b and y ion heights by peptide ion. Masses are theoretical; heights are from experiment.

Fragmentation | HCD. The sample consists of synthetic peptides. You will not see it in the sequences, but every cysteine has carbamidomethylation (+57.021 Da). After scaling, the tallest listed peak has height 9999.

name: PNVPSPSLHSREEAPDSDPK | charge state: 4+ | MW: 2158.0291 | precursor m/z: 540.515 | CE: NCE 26
244.166  9999 (y2)
639.298  8598 (b18(3+))
212.103  3601 (b2)
311.171  2800 (b3)
616.962  2600 (y17(3+))
751.373  900 (b14(2+))
649.985  800 (y18(3+))
832.897  700 (y15(2+))
924.940  600 (y17(2+))
555.601  500 (y15(3+))
571.945  500 (b16(3+))
684.313  500 (y12(2+))
147.113  400 (y1)
572.267  400 (y10(2+))
446.225  300 (y4)
495.256  200 (b5)
501.251  200 (b14(3+))
584.611  200 (y16(3+))
600.955  200 (b17(3+))
615.784  200 (y11(2+))
658.304  200 (y6)
679.341  200 (b7)
715.855  200 (b13(2+))
876.413  200 (y16(2+))
456.544  100 (y12(3+))
465.246  100 (b9(2+))
740.855  100 (y13(2+))
784.371  100 (y14(2+))

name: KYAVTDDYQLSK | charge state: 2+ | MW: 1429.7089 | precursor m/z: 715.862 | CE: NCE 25
1139.558  9999 (y10)
969.452  9213 (y8)
1302.621  7654 (y11)
234.145  5312 (y2)
462.271  4843 (b4)
292.166  4687 (b2)
1068.521  4374 (y9)
638.351  4061 (y5)
753.378  2812 (y6)
793.373  2812 (b7)
868.405  2656 (y7)
347.229  2500 (y3)
363.203  2343 (b3)
1197.579  2187 (b10)
1084.495  2031 (b9)
678.346  1874 (b6)
147.113  1718 (y1)
1284.611  1250 (b11)
563.319  1094 (b5)
651.814  1094 (y11(2+))
475.287  937 (y4)
542.751  781 (b9(2+))
642.809  781 (b11(2+))
956.436  781 (b8)
599.293  312 (b10(2+))
478.722  156 (b8(2+))
534.764  156 (y9(2+))

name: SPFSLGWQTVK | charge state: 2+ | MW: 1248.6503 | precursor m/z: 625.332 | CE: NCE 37
185.092  9999 (b2)
718.388  7299 (y6)
918.504  6699 (y8)
332.160  4899 (b3)
347.229  4499 (y3)
147.113  3601 (y1)
1065.573  3501 (y9)
831.472  3200 (y7)
475.287  2900 (y4)
419.193  1899 (b4)
246.181  1800 (y2)
661.367  1800 (y5)
416.240  1000 (y7(2+))
589.298  400 (b6)
581.816  300 (y10(2+))
532.277  200 (b5)
775.377  200 (b7)
331.187  100 (y5(2+))

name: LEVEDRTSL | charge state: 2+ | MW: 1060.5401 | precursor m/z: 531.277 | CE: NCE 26
819.421  9999 (y7)
243.134  5898 (b2)
720.352  3798 (y6)
948.463  1999 (y8)
591.310  1500 (y5)
410.214  1000 (y7(2+))
930.453  800 (b8)
342.202  400 (b3)
132.102  300 (y1)
219.134  300 (y2)
476.283  300 (y4)
843.421  300 (b7)
465.730  200 (b8(2+))
471.245  100 (b4)
742.373  100 (b6)

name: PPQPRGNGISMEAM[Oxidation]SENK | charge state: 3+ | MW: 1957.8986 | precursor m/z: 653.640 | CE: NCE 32
931.430  9999 (y17(2+))
818.875  4633 (y15(2+))
261.156  4389 (y2)
632.809  2927 (b12(2+))
668.327  2439 (b13(2+))
1042.418  2439 (y9)
459.251  2195 (b9(2+))
502.767  2195 (b10(2+))
695.303  2195 (y6)
824.345  2195 (y7)
849.882  2195 (b16(2+))
882.904  1950 (y16(2+))
147.113  1708 (y1)
477.230  1708 (y4)
741.845  1708 (b14(2+))
323.171  1219 (b3)
906.904  1219 (b17(2+))
917.495  1219 (b9)
955.386  1219 (y8)
402.709  975 (b8(2+))
624.266  975 (y5)
804.411  975 (b8)
195.113  732 (b2)
568.287  732 (b11(2+))
785.361  732 (b15(2+))
390.198  244 (y3)

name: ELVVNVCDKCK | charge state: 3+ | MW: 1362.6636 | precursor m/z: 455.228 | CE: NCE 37
710.296  9999 (y5)
307.143  4799 (y2)
923.407  4599 (y7)
809.364  4299 (y6)
435.238  3401 (y3)
462.207  3100 (y7(2+))
550.265  2800 (y4)
405.186  2300 (y6(2+))
355.652  1899 (y5(2+))
511.742  1700 (y8(2+))
243.134  1400 (b2)
147.113  1000 (y1)
1022.476  600 (y8)
561.276  200 (y9(2+))